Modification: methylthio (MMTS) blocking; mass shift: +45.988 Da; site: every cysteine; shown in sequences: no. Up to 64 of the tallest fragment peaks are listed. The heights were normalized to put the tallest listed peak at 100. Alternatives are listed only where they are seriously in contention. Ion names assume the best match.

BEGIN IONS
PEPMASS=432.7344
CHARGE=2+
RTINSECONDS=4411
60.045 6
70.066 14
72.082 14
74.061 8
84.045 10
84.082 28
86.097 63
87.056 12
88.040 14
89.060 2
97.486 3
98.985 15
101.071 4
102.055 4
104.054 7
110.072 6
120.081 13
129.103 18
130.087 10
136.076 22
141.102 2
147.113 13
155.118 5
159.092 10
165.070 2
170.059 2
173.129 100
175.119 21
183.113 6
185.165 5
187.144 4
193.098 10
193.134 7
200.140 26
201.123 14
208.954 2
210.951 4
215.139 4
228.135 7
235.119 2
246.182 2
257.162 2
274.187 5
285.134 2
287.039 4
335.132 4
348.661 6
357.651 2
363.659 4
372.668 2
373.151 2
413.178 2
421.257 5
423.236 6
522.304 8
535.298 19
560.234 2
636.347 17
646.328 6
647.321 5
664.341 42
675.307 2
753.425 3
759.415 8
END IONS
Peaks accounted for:
- y1, 175.119
- y2, 274.187
- y3, 421.257
- y4, 535.298
- y5, 664.341
- b2, 201.123
- y2-NH3, 257.162
- y5-H2O, 646.328
- y5-NH3, 647.321
- y6-H2O, 759.415
- b2-H2O, 183.113
- a1, 60.045
- a2, 173.129
- Imm-V, 72.082
- Imm-E-H2O, 84.045
- Imm-L/I, 86.097
- Imm-N, 87.056
- Imm-E, 102.055
- Imm-F, 120.081
Proposed sequence: SLENFVR
Assignment confidence: high, 98%
Mods: none | Elemental formula: C38H61N11O12 | Precursor mass error: +4.8 ppm | Share of listed intensity explained: 52% | Bonds covered: 5 of 6 | Species: Saccharomyces cerevisiae | Order not fixed by the main ion series: S1-L2

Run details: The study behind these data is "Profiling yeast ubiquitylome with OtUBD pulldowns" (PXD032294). Species of origin: Saccharomyces cerevisiae. Conditions of this sample: material: whole cell lysate, affinity pulldown eluate; medium: YPD; time: mid-exponential phase. The protein sample was treated with trypsin for digestion. The peptides were measured on Q Exactive.